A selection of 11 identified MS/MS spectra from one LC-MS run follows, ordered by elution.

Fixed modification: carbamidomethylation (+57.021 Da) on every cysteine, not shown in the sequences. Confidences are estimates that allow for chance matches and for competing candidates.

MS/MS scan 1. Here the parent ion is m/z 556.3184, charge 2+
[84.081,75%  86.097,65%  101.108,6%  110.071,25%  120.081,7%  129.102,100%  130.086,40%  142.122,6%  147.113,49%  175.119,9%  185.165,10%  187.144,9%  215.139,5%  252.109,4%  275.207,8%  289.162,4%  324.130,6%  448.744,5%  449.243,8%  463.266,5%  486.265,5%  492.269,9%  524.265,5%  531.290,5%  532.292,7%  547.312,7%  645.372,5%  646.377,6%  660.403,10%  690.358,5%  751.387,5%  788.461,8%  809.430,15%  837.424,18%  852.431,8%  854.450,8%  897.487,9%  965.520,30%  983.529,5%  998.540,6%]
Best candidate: LTDRFGFKK
Assignment confidence: secure
Modifications: none | Protein: 2-dehydro-3-deoxygluconokinase (kdgK_1, C7G721) | Precursor neutral mass: 1110.622 Da
Peak identities:
147.113 → y1
275.207 → y2
897.487 → y7
998.540 → y8
215.139 → b2
486.265 → b4
690.358 → b6
837.424 → b7
965.520 → b8
129.102 → y1-18
130.086 → y1-17
187.144 → a2
809.430 → a7
547.312 → precursor-18(2+)
84.081 → imm(K-17)
86.097 → imm(L/I)
101.108 → imm(K)
120.081 → imm(F)

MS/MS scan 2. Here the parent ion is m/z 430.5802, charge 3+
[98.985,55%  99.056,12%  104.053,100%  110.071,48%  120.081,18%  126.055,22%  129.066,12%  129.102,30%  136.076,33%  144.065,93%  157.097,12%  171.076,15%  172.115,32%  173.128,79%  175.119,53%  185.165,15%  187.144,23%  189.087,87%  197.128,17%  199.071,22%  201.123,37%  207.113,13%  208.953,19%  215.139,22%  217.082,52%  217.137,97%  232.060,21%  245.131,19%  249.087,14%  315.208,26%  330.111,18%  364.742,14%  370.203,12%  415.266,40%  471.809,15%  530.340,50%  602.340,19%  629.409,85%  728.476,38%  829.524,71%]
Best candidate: DTMITVVNLKR
Assignment confidence: secure
Modifications: none | Protein: Stage 0 sporulation protein A homolog (cheV, C7G6V9) | Precursor neutral mass: 1288.719 Da
Peak identities:
175.119 → y1
530.340 → y4
629.409 → y5
315.208 → y5(2+)
728.476 → y6
364.742 → y6(2+)
829.524 → y7
415.266 → y7(2+)
471.809 → y8(2+)
217.082 → b2
199.071 → b2-18
330.111 → b3-18
189.087 → a2
173.128 → int(TV-28)
187.144 → int(IT-28)
197.128 → int(IT-18)
201.123 → int(TV)
215.139 → int(IT)
217.137 → int(MI-28)
245.131 → int(MI)
104.053 → imm(M)

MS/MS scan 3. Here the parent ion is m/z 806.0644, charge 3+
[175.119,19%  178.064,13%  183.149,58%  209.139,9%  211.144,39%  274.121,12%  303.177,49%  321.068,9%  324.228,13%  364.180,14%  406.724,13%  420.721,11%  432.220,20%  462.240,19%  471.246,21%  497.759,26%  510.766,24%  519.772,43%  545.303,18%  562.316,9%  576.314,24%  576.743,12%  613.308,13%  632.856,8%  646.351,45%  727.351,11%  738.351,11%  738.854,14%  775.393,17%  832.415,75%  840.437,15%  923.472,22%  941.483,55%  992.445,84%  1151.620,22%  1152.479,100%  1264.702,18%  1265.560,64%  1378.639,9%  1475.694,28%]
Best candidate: KAFEHNLTPILCCGETLEQR
Assignment confidence: secure
Modifications: only the fixed ones | Protein: Triosephosphate isomerase (tpiA, C7GDN1) | Precursor neutral mass: 2415.171 Da
Peak identities:
175.119 → y1
303.177 → y2
432.220 → y3
545.303 → y4
646.351 → y5
775.393 → y6
832.415 → y7
992.445 → y8
1152.479 → y9
576.743 → y9(2+)
1265.560 → y10
1378.639 → y11
1475.694 → y12
738.351 → y12(2+)
613.308 → b5
727.351 → b6
364.180 → b6(2+)
840.437 → b7
420.721 → b7(2+)
941.483 → b8
471.246 → b8(2+)
519.772 → b9(2+)
1151.620 → b10
576.314 → b10(2+)
1264.702 → b11
632.856 → b11(2+)
923.472 → b8-18
462.240 → b8-18(2+)
510.766 → b9-18(2+)
183.149 → int(PI-28)
211.144 → int(PI)
274.121 → int(LC)
321.068 → int(CC)
324.228 → int(PIL)
738.854 → y12(2+) iso1

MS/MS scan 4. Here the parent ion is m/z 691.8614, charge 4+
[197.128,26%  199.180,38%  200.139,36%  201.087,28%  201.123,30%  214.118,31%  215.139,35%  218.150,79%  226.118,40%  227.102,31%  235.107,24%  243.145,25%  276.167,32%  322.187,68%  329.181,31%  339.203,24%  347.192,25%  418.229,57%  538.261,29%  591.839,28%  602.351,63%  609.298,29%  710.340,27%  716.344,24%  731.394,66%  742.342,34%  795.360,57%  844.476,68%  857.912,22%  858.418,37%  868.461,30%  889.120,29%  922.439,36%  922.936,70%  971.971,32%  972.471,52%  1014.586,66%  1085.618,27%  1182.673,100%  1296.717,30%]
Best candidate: VGGGGGGRPNM(ox)AQAGGKNPAGILEAIAEAK
Assignment confidence: probable
Modifications: oxidation on M11 | Precursor neutral mass: 2763.416 Da
Peak identities:
218.150 → y2
347.192 → y3
418.229 → y4
602.351 → y6
731.394 → y7
844.476 → y8
1014.586 → y10
1085.618 → y11
1182.673 → y12
591.839 → y12(2+)
1296.717 → y13
889.120 → y29(3+)
214.118 → b3
200.139 → y2-18
201.123 → y2-17
329.181 → y3-18
201.087 → int(EA)
226.118 → int(PAG)
243.145 → int(KN)
339.203 → int(PAGI)

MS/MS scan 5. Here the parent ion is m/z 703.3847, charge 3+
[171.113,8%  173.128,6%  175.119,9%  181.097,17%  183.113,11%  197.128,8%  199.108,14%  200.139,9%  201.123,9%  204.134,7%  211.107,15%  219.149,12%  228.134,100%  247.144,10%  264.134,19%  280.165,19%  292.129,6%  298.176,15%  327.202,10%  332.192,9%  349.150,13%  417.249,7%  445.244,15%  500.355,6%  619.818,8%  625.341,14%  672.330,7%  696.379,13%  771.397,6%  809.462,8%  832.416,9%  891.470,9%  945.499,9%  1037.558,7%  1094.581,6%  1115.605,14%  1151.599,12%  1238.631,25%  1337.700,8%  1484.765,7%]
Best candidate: INVPTVFVSGGPMLAGHVQGK
Assignment confidence: secure
Modifications: none | Precursor neutral mass: 2107.132 Da
Peak identities:
204.134 → y2
332.192 → y3
625.341 → y6
696.379 → y7
809.462 → y8
1037.558 → y10
1094.581 → y11
1151.599 → y12
1238.631 → y13
619.818 → y13(2+)
1337.700 → y14
1484.765 → y15
891.470 → y18(2+)
228.134 → b2
327.202 → b3
211.107 → b2-17
200.139 → a2
171.113 → int(PT-28)
173.128 → int(TV-28)
181.097 → int(PT-18)
183.113 → int(TV-18)
197.128 → int(VP)
199.108 → int(PT)
201.123 → int(TV)
219.149 → int(VF-28)
247.144 → int(VF)
280.165 → int(VPT-18)
298.176 → int(VPT)
445.244 → int(PTVF)

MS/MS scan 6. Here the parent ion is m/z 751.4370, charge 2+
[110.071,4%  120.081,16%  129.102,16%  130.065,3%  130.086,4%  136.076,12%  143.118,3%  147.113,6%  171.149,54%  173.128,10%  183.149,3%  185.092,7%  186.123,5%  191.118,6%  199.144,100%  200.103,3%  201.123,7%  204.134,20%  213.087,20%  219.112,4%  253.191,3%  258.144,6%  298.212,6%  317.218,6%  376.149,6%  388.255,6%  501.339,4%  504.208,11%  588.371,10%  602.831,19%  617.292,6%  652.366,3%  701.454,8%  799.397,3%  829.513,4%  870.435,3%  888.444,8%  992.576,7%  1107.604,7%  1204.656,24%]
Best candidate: VVVPDYQLSLAIGK
Assignment confidence: secure
Modifications: none | Protein: Transcription termination/antitermination protein NusA (nusA, C7GDL0) | Precursor neutral mass: 1500.859 Da
Peak identities:
147.113 → y1
204.134 → y2
317.218 → y3
388.255 → y4
501.339 → y5
588.371 → y6
701.454 → y7
829.513 → y8
992.576 → y9
1107.604 → y10
1204.656 → y11
602.831 → y11(2+)
652.366 → y12(2+)
199.144 → b2
298.212 → b3
129.102 → y1-18
130.086 → y1-17
186.123 → y2-18
171.149 → a2
173.128 → int(LS-28)
185.092 → int(PD-28)
201.123 → int(LS)
213.087 → int(PD)
376.149 → int(PDY)
504.208 → int(PDYQ)
617.292 → int(PDYQL)
136.076 → imm(Y)

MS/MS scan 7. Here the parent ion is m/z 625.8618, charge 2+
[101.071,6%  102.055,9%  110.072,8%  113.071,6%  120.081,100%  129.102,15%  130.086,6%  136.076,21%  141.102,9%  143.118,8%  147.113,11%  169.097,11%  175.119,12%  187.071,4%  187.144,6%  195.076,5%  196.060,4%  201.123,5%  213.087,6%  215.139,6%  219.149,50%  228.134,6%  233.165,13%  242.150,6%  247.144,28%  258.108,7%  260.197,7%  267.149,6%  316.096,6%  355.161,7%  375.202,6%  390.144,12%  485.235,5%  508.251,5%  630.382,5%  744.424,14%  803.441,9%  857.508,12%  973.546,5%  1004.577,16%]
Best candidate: VFFINLQEIK
Assignment confidence: secure
Modifications: none | Precursor neutral mass: 1249.709 Da
Peak identities:
147.113 → y1
260.197 → y2
630.382 → y5
744.424 → y6
857.508 → y7
1004.577 → y8
247.144 → b2
129.102 → y1-18
130.086 → y1-17
219.149 → a2
228.134 → int(IN)
242.150 → int(LQ)
258.108 → int(QE)
375.202 → int(FIN)
485.235 → int(NLQE)
101.071 → imm(Q)
102.055 → imm(E)
120.081 → imm(F)

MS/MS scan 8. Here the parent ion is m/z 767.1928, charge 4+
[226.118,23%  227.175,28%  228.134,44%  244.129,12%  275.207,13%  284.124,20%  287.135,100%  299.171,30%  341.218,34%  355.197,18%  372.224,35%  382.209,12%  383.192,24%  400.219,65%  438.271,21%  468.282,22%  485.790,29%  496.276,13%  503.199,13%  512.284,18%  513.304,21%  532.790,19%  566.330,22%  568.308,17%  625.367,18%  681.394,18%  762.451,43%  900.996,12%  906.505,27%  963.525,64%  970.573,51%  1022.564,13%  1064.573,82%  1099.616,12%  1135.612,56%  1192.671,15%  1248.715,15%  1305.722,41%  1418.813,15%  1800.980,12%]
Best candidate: TANLILGQVNLKPDAVLGLATGGSPVGAYKK
Assignment confidence: secure
Modifications: none | Protein: Glucosamine-6-phosphate deaminase (nagB, C7GBK5) | Precursor neutral mass: 3064.742 Da
Peak identities:
275.207 → y2
438.271 → y3
566.330 → y5
762.451 → y7
906.505 → y9
963.525 → y10
1064.573 → y11
532.790 → y11(2+)
1135.612 → y12
568.308 → y12(2+)
1305.722 → y14
1800.980 → y19
900.996 → y19(2+)
681.394 → y21(3+)
287.135 → b3
400.219 → b4
513.304 → b5
382.209 → b4-18
383.192 → b4-17
496.276 → b5-17
1192.671 → b25-17(2+)
372.224 → a4
227.175 → int(LI)
228.134 → int(NL)
284.124 → int(PDA)
299.171 → int(ANL)
341.218 → int(NLI)

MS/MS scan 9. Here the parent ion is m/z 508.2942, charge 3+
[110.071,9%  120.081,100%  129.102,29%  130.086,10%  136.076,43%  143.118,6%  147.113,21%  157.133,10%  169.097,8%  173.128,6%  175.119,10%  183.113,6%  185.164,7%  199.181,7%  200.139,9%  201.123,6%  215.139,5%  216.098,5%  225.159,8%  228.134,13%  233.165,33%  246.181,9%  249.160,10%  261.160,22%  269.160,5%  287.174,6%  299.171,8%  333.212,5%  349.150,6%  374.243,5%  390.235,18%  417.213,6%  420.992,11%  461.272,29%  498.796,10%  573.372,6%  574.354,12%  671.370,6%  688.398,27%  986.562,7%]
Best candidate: FLLYGGAINLAGSVK
Assignment confidence: secure
Modifications: none | Protein: Peptide chain release factor 3 (prfC, A0AAQ2UAD1) | Precursor neutral mass: 1521.861 Da
Peak identities:
147.113 → y1
246.181 → y2
333.212 → y3
390.235 → y4
461.272 → y5
574.354 → y6
688.398 → y7
986.562 → y11
261.160 → b2
374.243 → b3
129.102 → y1-18
130.086 → y1-17
671.370 → y7-17
233.165 → a2
200.139 → int(IN-28)
216.098 → int(AGS)
228.134 → int(IN)
299.171 → int(AIN)
349.150 → int(YGGA)
120.081 → imm(F)
136.076 → imm(Y)

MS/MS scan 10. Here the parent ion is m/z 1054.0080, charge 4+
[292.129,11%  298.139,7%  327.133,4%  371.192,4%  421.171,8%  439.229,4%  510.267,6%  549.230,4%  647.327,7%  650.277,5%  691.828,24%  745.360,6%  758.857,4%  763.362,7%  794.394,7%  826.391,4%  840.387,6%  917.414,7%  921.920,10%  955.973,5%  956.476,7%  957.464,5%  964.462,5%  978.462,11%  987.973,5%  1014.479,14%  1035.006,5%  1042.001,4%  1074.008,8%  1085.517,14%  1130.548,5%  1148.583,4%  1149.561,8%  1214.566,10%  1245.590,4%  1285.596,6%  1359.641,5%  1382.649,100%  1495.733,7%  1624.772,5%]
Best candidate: ITMENRGDKDENLYYIITGAYQEIPAEAGYFHATYR
Assignment confidence: secure
Modifications: none | Precursor neutral mass: 4212.003 Da
Peak identities:
439.229 → y3
510.267 → y4
647.327 → y5
794.394 → y6
957.464 → y7
1014.479 → y8
1085.517 → y9
1214.566 → y10
1285.596 → y11
1382.649 → y12
691.828 → y12(2+)
1495.733 → y13
1624.772 → y14
745.360 → b6
917.414 → b8
758.857 → b13(2+)
840.387 → b14(2+)
921.920 → b15(2+)
978.462 → b16(2+)
1035.006 → b17(2+)
1149.561 → b20(2+)
1359.641 → b23(2+)
292.129 → int(YQ)
298.139 → int(PAE)
327.133 → int(YY)
371.192 → int(QEI)
421.171 → int(YQE)

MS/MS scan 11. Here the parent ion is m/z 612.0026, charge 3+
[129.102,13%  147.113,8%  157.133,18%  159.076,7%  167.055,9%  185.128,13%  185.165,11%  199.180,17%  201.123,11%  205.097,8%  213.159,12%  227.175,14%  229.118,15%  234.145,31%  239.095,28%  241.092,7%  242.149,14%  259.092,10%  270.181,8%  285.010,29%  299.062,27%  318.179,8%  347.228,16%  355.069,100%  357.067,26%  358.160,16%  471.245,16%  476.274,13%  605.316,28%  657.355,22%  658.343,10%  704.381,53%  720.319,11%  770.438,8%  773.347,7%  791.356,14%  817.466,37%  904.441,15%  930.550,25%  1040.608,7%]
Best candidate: FGISAEDAILLVEEISK
Assignment confidence: secure
Modifications: none | Protein: Pyridoxal phosphate homeostasis protein (RIL182_01928, C7GEA9) | Precursor neutral mass: 1832.986 Da
Peak identities:
147.113 → y1
234.145 → y2
347.228 → y3
476.274 → y4
605.316 → y5
704.381 → y6
817.466 → y7
930.550 → y8
205.097 → b2
318.179 → b3
720.319 → b7
791.356 → b8
904.441 → b9
129.102 → y1-18
773.347 → b8-18
358.160 → int(VEE)
471.245 → int(LVEE)

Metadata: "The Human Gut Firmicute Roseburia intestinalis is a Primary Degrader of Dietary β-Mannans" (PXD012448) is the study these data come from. The biological material was derived from Roseburia intestinalis L1-82. Sample conditions: strain: L1-82; genome: PRJNA30005; medium: YCFA with 0.5% glucose; time: mid-exponential phase. Digestion protease: trypsin. Tandem mass spectra were obtained on Q Exactive by means of HCD fragmentation.